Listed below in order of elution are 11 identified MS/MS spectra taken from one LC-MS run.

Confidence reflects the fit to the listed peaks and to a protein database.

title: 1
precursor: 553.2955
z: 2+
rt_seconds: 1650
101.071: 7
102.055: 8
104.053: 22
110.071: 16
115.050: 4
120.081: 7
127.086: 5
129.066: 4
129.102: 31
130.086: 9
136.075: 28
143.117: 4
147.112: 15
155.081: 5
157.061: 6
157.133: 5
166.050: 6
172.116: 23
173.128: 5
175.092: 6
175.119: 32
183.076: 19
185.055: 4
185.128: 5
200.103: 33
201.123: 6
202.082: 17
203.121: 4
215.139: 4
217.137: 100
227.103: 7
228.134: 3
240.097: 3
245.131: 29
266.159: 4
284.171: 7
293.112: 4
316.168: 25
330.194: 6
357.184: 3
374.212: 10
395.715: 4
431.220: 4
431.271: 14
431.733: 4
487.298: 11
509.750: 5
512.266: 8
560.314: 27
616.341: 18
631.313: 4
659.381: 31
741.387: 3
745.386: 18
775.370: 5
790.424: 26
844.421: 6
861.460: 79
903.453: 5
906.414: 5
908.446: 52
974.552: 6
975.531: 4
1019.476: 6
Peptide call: MIAMVEGAKR [0.99]
Modifications: none | Formula: C46H84N14O13S2 | Precursor error: -1.7 ppm
Marked peaks: 217.137 a2, 861.460 y8, 175.119 y1, 659.381 y6, 245.131 b2, 560.314 y5, 790.424 y7, 316.168 b3, 104.053 immonium M, 431.271 y4, 102.055 immonium E, 101.071 int(GA-CO), 974.552 y9, 330.194 y6++, 157.133 int(IA-CO), 185.128 int(IA), 129.066 int(GA), 395.715 y7++

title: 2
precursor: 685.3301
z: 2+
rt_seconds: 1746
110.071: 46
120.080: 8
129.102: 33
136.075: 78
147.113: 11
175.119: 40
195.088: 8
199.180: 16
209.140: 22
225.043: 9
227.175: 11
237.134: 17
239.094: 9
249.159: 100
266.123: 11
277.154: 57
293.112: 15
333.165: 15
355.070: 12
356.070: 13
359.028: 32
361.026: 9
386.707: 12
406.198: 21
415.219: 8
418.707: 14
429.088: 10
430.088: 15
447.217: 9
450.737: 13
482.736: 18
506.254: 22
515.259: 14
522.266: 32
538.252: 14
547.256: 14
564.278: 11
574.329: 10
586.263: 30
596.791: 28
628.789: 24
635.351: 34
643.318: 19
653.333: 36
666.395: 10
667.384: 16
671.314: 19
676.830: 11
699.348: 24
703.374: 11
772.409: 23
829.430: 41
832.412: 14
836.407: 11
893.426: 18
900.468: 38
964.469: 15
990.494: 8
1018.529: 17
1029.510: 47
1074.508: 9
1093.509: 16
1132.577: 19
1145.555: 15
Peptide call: LYEAGHITYM[+15.9949]R [0.99]
Modifications: oxidation on M10 | Formula: C61H92N16O18S | Precursor error: -2.9 ppm
Marked peaks: 249.159 a2, 136.075 immonium Y, 277.154 b2, 1029.510 y9-CH4SO, 110.071 immonium H, 829.430 y7-CH4SO, 175.119 y1, 900.468 y8-CH4SO, 653.333 precursor-CH4SO++, 635.351 y5-CH4SO, 522.266 y4-CH4SO, 586.263 y4, 596.791 y10-CH4SO++, 699.348 y5, 628.789 y10++, 772.409 y6-CH4SO, 406.198 b3, 671.314 b6, 643.318 a6, 893.426 y7, 482.736 y8++, 1093.509 y9, 964.469 y8, 293.112 int(YE), 538.252 y9-H2O++, 515.259 y9-CH4SO++, 547.256 y9++, 418.707 y6++, 450.737 y8-CH4SO++, 386.707 y6-CH4SO++, 266.123 int(AGH), 836.407 y6, 447.217 y7++, 415.219 y7-CH4SO++, 195.088 int(GH)

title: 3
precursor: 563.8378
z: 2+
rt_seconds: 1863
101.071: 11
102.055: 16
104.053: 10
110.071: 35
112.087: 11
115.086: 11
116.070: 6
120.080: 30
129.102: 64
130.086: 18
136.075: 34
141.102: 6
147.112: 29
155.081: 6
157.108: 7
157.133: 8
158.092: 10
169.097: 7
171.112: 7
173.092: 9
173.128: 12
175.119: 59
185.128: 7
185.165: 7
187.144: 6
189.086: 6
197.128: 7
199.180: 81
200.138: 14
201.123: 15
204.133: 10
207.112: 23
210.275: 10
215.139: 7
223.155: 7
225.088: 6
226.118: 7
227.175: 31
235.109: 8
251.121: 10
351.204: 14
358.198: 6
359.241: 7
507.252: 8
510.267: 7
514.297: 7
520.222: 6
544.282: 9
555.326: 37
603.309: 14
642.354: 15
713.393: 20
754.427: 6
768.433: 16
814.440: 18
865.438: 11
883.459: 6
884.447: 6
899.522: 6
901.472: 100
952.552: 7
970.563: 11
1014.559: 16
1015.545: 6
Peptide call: RALINAELAR [0.90]
Modifications: none | Formula: C48H87N17O14 | Precursor error: -0.7 ppm
Marked peaks: 175.119 y1, 555.326 precursor-NH3++, 768.433 b7, 102.055 immonium E, 970.563 y9, 112.087 immonium R-NH3, 158.092 y1-NH3, 157.108 y1-H2O, 359.241 y3, 952.552 b9, 899.522 y8
Looks chimeric with: ILSTAQRPLE [z=2] - 227.175 b2, 358.198 y3, 514.297 y4, 642.354 y5, 713.393 y6, 814.440 y7, 901.472 y8, 1014.559 y9

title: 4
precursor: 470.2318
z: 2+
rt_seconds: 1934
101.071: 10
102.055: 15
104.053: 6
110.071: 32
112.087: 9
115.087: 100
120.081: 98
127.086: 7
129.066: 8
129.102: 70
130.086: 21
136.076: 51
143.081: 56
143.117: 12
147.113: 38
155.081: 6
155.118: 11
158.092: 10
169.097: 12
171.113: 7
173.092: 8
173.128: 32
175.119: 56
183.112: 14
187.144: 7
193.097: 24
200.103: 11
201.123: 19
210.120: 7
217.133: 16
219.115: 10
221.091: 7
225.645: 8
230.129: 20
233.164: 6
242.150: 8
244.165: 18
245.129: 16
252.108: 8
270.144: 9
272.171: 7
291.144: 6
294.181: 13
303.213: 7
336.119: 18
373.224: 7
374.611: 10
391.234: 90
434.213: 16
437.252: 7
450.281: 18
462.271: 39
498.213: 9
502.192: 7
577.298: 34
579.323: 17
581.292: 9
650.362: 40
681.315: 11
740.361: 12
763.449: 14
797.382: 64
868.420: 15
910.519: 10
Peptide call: AAGYDAPFK [0.99]
Modifications: none | Formula: C44H62N10O13 | Precursor error: -0.8 ppm
Marked peaks: 115.087 a2, 120.081 immonium F, 391.234 y3, 129.102 y1-H2O, 797.382 y7, 143.081 b2, 136.076 immonium Y, 462.271 y4, 147.113 y1, 577.298 y5, 193.097 int(GY-CO), 130.086 y1-NH3, 336.119 int(GYD), 245.129 int(PF), 217.133 int(PF-CO), 868.420 y8, 294.181 y2, 740.361 y6, 169.097 int(AP), 200.103 b3, 101.071 int(AG-CO), 129.066 int(AG), 373.224 y3-H2O, 221.091 int(GY)
Looks chimeric with: M[+15.9949]VNHFIAEFKR [z=3] - 175.119 y1, 303.213 y2, 450.281 y3, 498.213 b4, 579.323 y4, 650.362 y5, 763.449 y6, 910.519 y7

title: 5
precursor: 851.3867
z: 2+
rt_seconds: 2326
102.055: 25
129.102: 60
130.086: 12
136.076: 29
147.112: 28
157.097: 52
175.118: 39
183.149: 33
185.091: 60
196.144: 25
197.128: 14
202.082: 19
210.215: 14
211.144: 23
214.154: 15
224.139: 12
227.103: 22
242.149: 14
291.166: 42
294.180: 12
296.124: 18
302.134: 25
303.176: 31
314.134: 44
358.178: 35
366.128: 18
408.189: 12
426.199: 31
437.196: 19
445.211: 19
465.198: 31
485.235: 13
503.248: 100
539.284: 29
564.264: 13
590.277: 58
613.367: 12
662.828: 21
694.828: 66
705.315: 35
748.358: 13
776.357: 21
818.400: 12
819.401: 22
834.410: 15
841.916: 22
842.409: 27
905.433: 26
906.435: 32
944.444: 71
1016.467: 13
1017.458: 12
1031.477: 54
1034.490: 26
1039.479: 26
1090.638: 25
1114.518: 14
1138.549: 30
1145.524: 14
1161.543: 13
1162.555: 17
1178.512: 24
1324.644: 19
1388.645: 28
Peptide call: SPEPLM[+15.9949]SPAWSPDGSK [0.90]
Modifications: oxidation on M6 | Formula: C74H112N18O26S | Precursor error: -7.5 ppm
Marked peaks: 503.248 y5, 944.444 y9, 694.828 y13++, 129.102 y1-H2O, 185.091 b2, 590.277 y6, 1031.477 y10, 157.097 a2, 314.134 b3, 291.166 y3, 358.178 int(PLM[+15.9949]), 147.112 y1, 1388.645 y13, 102.055 immonium E, 1178.512 y11, 776.357 y7, 662.828 y13-CH4SO++, 445.211 int(PLM[+15.9949]S), 1324.644 y13-CH4SO, 296.124 b3-H2O, 1114.518 y11-CH4SO, 485.235 y5-H2O, 130.086 y1-NH3

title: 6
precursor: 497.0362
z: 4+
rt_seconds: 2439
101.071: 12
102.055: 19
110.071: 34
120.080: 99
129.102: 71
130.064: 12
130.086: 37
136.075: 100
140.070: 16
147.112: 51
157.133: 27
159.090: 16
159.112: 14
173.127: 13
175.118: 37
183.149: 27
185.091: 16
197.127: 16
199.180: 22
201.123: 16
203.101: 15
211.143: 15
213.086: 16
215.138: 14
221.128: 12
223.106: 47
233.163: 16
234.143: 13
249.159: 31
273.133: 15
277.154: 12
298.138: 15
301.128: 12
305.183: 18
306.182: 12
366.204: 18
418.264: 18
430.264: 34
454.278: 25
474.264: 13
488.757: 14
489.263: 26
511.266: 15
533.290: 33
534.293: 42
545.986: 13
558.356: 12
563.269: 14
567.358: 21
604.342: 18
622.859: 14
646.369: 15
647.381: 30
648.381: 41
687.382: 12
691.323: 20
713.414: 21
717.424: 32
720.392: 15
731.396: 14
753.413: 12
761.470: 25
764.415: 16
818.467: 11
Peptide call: VSYPIYHIQNIVKPVSK [0.90]
Modifications: none | Formula: C94H149N23O24 | Precursor error: +0.6 ppm
Marked peaks: 136.075 immonium Y, 129.102 y1-H2O, 147.112 y1, 130.086 y1-NH3, 430.264 y4, 110.071 immonium H, 713.414 y12++, 511.266 int(PIYH), 159.112 a2, 545.986 y14+++, 234.143 y2, 558.356 y5, 101.071 immonium Q, 818.467 y14++

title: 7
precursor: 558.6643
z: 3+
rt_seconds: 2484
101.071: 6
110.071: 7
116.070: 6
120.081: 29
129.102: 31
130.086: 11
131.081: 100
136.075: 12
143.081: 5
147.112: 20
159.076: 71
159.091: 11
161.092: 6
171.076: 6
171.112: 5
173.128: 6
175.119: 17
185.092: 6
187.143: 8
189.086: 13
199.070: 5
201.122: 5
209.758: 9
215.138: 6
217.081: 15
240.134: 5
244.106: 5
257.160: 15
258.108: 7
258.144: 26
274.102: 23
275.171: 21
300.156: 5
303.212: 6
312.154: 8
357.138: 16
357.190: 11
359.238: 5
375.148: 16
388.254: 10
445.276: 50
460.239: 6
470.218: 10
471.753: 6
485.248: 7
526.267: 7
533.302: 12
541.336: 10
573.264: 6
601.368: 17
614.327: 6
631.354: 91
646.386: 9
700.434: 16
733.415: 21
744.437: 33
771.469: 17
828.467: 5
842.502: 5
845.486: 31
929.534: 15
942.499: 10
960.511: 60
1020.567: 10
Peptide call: KIDAIISSLSITEKR [0.90]
Modifications: none | Formula: C73H132N20O24 | Precursor error: -0.8 ppm
Marked peaks: 733.415 y6, 175.119 y1, 533.302 y4, 541.336 b5, 1020.567 y9, 646.386 y5, 303.212 y2, 828.467 b8

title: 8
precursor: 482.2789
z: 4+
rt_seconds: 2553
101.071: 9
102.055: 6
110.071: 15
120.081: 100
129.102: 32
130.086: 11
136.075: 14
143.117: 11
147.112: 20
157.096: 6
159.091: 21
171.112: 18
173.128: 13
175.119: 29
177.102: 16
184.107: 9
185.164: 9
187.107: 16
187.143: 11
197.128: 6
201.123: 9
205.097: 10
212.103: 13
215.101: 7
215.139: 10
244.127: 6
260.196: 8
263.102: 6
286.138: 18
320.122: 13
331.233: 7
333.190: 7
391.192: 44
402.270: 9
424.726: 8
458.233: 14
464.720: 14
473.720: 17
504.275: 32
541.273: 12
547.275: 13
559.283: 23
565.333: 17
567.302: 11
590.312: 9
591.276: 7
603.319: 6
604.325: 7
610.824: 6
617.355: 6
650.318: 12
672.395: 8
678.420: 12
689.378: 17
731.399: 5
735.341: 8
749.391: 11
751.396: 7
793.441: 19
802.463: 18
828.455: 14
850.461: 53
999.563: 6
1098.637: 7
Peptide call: VGQTLLLHHVPNILSER [0.99]
Modifications: none | Formula: C86H144N26O24 | Precursor error: +0.9 ppm
Marked peaks: 391.192 y3, 504.275 y4, 129.102 a2, 175.119 y1, 110.071 immonium H, 828.455 y7, 101.071 immonium Q, 1098.637 b10, 157.096 b2, 617.355 y5, 999.563 b9, 244.127 y4-NH3++, 102.055 immonium E, 731.399 y6
Looks chimeric with: LGDLYAALK [z=2] - 147.112 y1, 171.112 b2, 260.196 y2, 286.138 b3, 331.233 y3, 402.270 y4, 565.333 y5, 793.441 y7, 850.461 y8

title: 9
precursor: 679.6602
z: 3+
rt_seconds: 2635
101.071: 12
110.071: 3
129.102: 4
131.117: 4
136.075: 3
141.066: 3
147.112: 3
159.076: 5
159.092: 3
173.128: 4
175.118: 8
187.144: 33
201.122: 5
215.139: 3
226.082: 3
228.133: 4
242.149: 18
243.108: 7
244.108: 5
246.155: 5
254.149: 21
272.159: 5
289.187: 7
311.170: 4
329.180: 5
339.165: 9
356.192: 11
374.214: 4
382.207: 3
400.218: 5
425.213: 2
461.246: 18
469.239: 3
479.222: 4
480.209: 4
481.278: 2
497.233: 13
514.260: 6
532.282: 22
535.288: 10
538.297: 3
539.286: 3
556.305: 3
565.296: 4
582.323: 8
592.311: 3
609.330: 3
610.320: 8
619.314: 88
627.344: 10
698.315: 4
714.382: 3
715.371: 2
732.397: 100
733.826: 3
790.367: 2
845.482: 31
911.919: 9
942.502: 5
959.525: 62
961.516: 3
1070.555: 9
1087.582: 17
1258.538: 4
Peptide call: TIGWIAHWNEMHDEGIK [0.90]
Modifications: none | Formula: C92H133N25O26S | Precursor error: +0.7 ppm
Marked peaks: 187.144 a2, 254.149 b3-H2O, 911.919 y15++, 272.159 b3, 1258.538 y10, 129.102 y1-H2O, 698.315 y11++, 159.092 immonium W, 215.139 b2, 110.071 immonium H, 147.112 y1, 733.826 y12++, 790.367 y13++
Looks chimeric with: ASLQNLLSASQAR [z=2] - 159.076 b2, 175.118 y1, 246.155 y2, 374.214 y3, 400.218 b4, 461.246 y4, 514.260 b5, 532.282 y5, 619.314 y6, 627.344 b6, 732.397 y7, 845.482 y8, 959.525 y9, 1087.582 y10

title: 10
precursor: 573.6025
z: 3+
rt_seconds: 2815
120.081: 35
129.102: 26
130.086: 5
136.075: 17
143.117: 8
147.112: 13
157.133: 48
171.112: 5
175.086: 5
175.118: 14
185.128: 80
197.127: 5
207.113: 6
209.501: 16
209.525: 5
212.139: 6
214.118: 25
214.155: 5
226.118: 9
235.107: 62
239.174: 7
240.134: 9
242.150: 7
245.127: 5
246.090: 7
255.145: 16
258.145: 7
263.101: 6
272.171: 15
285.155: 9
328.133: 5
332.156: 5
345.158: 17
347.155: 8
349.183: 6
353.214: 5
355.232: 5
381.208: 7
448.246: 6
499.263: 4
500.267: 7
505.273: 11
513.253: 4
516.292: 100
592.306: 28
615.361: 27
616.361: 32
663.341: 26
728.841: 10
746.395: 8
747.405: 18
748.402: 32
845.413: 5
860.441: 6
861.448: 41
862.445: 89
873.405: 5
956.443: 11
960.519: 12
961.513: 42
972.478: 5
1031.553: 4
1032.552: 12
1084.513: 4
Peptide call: DFGSVEKFQEEFEK [0.90]
Modifications: none | Formula: C78H111N17O27 | Precursor error: +1.2 ppm
Marked peaks: 235.107 a2, 120.081 immonium F, 129.102 y1-H2O, 147.112 y1, 956.443 y7, 728.841 y12++, 258.145 y2-H2O, 263.101 b2, 130.086 y1-NH3, 332.156 y5-H2O++, 1084.513 y8

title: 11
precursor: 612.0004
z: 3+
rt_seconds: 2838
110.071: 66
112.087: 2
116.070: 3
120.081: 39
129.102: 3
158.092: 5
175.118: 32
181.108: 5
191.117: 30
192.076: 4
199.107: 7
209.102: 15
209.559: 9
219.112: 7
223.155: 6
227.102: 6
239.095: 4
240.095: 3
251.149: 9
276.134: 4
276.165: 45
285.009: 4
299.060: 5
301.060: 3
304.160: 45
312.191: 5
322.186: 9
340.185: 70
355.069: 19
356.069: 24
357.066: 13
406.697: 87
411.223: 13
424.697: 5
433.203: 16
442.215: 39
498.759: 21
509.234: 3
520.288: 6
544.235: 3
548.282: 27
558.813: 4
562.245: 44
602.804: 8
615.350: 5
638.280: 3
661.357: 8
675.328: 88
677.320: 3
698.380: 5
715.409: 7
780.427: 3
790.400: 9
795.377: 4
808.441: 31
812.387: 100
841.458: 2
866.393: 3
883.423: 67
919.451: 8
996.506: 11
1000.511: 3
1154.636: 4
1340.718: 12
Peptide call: AFGESLLVYRPPIDTR [0.99]
Modifications: none | Formula: C84H132N22O24 | Precursor error: +0.5 ppm
Marked peaks: 276.165 y2, 120.081 immonium F, 175.118 y1, 808.441 y14++, 191.117 a2, 715.409 y12++, 219.112 b2, 520.288 y13+++, 698.380 y6, 158.092 y1-NH3, 615.350 y10++, 558.813 y9++, 276.134 b3, 1000.511 y8-NH3, 112.087 immonium R-NH3

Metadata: The peptides result from digestion with trypsin. Instrument | Q Exactive HF.